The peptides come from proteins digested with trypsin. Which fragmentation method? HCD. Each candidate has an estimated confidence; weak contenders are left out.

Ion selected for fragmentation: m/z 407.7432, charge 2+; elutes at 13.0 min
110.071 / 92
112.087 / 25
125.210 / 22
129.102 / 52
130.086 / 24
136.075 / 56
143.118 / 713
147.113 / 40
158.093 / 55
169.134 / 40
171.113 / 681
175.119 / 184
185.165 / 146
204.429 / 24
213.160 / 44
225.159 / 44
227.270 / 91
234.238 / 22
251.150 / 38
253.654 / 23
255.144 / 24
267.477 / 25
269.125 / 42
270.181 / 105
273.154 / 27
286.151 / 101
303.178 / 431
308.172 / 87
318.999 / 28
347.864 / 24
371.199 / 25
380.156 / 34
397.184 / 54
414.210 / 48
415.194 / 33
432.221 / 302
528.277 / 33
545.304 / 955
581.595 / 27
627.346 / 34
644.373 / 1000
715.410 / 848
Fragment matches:
644.373  y5
545.304  y4
715.410  y6
143.118  a2
171.113  b2
303.178  y2
432.221  y3
175.119  y1
185.165  int(VL-CO)
270.181  b3
286.151  y2-NH3
158.093  y1-NH3
414.210  y3-H2O
213.160  int(VL)
627.346  y5-NH3
415.194  y3-NH3
528.277  y4-NH3
273.154  y4²⁺
112.087  Imm-R-NH3
Candidates:
1. VAVLEQR (firm, 99%)
Mods: none
Chemical formula: C35H63N11O11
Calculated monoisotopic mass: 813.4709 Da
Mass error: +1.2 ppm
Backbone bonds with an ion: 6 of 6
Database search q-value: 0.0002
Observed mass: 813.472 Da